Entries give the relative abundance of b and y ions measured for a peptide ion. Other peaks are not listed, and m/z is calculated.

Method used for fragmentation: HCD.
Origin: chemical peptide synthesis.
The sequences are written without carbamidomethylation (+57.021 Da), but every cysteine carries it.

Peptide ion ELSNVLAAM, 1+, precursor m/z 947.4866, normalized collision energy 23
798.436; 100.0 (b8) / 727.398; 82.0 (b7) / 543.277; 78.0 (b5) / 656.361; 58.0 (b6) / 405.217; 7.0 (y4) / 444.209; 7.0 (b4) / 504.285; 5.0 (y5) / 705.360; 4.0 (y7) / 618.328; 3.0 (y6) / 221.095; 1.0 (y2)
243.134; 1.0 (b2)

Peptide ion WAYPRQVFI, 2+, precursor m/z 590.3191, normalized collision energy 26
759.451; 100.0 (y6) / 922.515; 69.0 (y7) / 258.124; 67.0 (b2) / 901.468; 40.0 (b7) / 993.552; 37.0 (y8) / 279.170; 33.0 (y2) / 1048.536; 29.0 (b8) / 132.102; 22.0 (y1) / 461.761; 15.0 (y7^2+) / 421.187; 14.0 (b3)
524.772; 9.0 (b8^2+) / 451.238; 8.0 (b7^2+)

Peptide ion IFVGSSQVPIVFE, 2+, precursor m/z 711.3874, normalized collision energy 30
295.129; 100.0 (y2) / 818.441; 45.0 (b8) / 604.334; 25.0 (y5) / 148.060; 23.0 (y1) / 719.372; 17.0 (b7) / 261.160; 16.0 (b2) / 1028.578; 14.0 (b10) / 394.197; 8.0 (y3) / 1127.646; 7.0 (b11) / 915.493; 5.0 (b9)
360.228; 4.0 (b3) / 504.282; 3.0 (b5) / 417.250; 2.0 (b4) / 703.403; 2.0 (y6)

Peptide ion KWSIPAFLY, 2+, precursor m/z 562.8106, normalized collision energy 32
830.456; 100.0 (b7) / 683.388; 62.0 (b6) / 182.081; 57.0 (y1) / 295.165; 30.0 (y2) / 515.298; 18.0 (b4) / 943.540; 17.0 (b8) / 610.324; 8.0 (y5) / 306.679; 6.0 (b5^2+) / 315.182; 3.0 (b2) / 415.732; 2.0 (b7^2+)
342.197; 1.0 (b6^2+) / 402.214; 1.0 (b3) / 442.234; 1.0 (y3) / 612.350; 1.0 (b5)

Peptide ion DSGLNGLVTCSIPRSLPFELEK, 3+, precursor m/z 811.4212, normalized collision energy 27
1030.546; 100.0 (y18^2+) / 888.472; 99.0 (y15^2+) / 973.524; 78.0 (y17^2+) / 838.937; 65.0 (y14^2+) / 945.014; 26.0 (y16^2+) / 260.088; 21.0 (b3) / 373.172; 15.0 (b4) / 788.414; 14.0 (y13^2+) / 762.403; 9.0 (y6) / 608.340; 8.0 (y10^2+)
487.215; 7.0 (b5) / 1115.599; 7.0 (y20^2+) / 657.320; 6.0 (b7) / 1087.088; 6.0 (y19^2+) / 203.066; 5.0 (b2) / 544.236; 5.0 (b6) / 708.398; 5.0 (y12^2+) / 147.113; 4.0 (y1) / 276.155; 4.0 (y2) / 389.239; 4.0 (y3)
1215.673; 4.0 (y10) / 756.389; 3.0 (b8) / 1079.054; 3.0 (b20^2+) / 779.388; 2.0 (b15^2+) / 957.991; 2.0 (b18^2+) / 664.882; 1.0 (y11^2+) / 1328.757; 1.0 (y11) / 1415.789; 1.0 (y12)

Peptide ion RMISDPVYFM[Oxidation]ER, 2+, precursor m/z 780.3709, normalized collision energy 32
603.292; 100.0 (b5) / 957.450; 27.3 (y7) / 175.119; 15.6 (y1) / 962.476; 7.8 (b8) / 799.413; 6.5 (b7) / 288.149; 3.9 (b2) / 1109.545; 3.9 (b9) / 304.162; 2.6 (y2) / 488.265; 2.6 (b4) / 401.233; 1.3 (b3)
481.742; 1.3 (b8^2+)

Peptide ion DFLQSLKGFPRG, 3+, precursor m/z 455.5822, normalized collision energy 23
551.822; 100.0 (y10^2+) / 495.280; 25.0 (y9^2+) / 263.103; 13.0 (b2) / 431.251; 8.0 (y8^2+) / 533.283; 5.0 (y5) / 625.356; 3.0 (y11^2+) / 329.193; 2.0 (y3) / 331.193; 2.0 (y6^2+) / 376.187; 1.0 (b3) / 661.378; 1.0 (y6)
861.494; 1.0 (y8)

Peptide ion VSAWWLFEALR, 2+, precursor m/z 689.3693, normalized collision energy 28
934.515; 100.0 (y7) / 748.435; 91.0 (y6) / 635.351; 75.0 (y5) / 1120.594; 27.0 (y8) / 187.108; 22.0 (b2) / 175.119; 19.0 (y1) / 444.224; 19.0 (b4) / 488.283; 19.0 (y4) / 1191.631; 16.0 (y9) / 359.240; 15.0 (y3)
1278.663; 11.0 (y10) / 288.203; 8.0 (y2) / 258.145; 6.0 (b3) / 560.801; 6.0 (y8^2+) / 630.303; 6.0 (b5) / 467.761; 2.0 (y7^2+) / 743.388; 2.0 (b6)

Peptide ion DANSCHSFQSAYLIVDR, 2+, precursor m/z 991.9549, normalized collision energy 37
175.119; 100.0 (y1) / 1298.674; 60.0 (y11) / 1211.642; 38.0 (y10) / 389.214; 30.0 (y3) / 936.515; 27.0 (y8) / 1064.573; 27.0 (y9) / 849.483; 23.0 (y7) / 502.298; 20.0 (y4) / 290.146; 18.0 (y2) / 388.146; 18.0 (b4)
187.071; 17.0 (b2) / 685.236; 17.0 (b6) / 778.446; 16.0 (y6) / 1435.733; 15.0 (y12) / 615.382; 14.0 (y5) / 301.114; 13.0 (b3) / 772.268; 12.0 (b7)

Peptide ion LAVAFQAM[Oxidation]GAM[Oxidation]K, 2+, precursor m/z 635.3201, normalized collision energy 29
185.128; 100.0 (b2) / 986.443; 78.0 (y9) / 147.113; 71.0 (y1) / 915.406; 70.0 (y8) / 284.197; 61.0 (b3) / 640.279; 51.0 (y6) / 768.338; 48.0 (y7) / 458.207; 32.0 (y8^2+) / 422.207; 23.0 (y4) / 569.242; 22.0 (y5)
355.234; 20.0 (b4) / 1085.512; 19.0 (y10) / 493.725; 11.0 (y9^2+) / 1156.549; 10.0 (y11) / 294.148; 7.0 (y2)

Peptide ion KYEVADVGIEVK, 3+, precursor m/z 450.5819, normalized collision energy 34
545.329; 100.0 (y5) / 706.341; 76.0 (b6) / 246.181; 43.0 (y2) / 147.113; 37.0 (y1) / 520.277; 37.0 (b4) / 375.224; 17.0 (y3) / 591.314; 17.0 (b5) / 644.398; 17.0 (y6) / 421.208; 16.0 (b3) / 488.308; 15.0 (y4)
759.425; 13.0 (y7) / 292.166; 9.0 (b2) / 862.430; 2.0 (b8) / 211.108; 1.0 (b3^2+) / 805.409; 1.0 (b7)

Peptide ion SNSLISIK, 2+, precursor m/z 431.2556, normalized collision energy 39
147.113; 100.0 (y1) / 347.229; 83.0 (y3) / 460.313; 53.0 (y4) / 202.082; 51.0 (b2) / 260.197; 44.0 (y2) / 660.429; 19.0 (y6) / 573.397; 13.0 (y5) / 289.114; 9.0 (b3) / 602.314; 1.0 (b6)

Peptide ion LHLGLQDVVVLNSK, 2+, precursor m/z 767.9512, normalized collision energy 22
251.150; 100.0 (b2) / 1284.752; 71.4 (y12) / 364.234; 57.1 (b3) / 1171.668; 57.1 (y11) / 711.409; 42.8 (y13^2+) / 461.272; 28.6 (y4) / 348.188; 14.3 (y3) / 534.340; 14.3 (b5) / 560.340; 14.3 (y5) / 1001.563; 14.3 (y9)
1074.631; 14.3 (b10)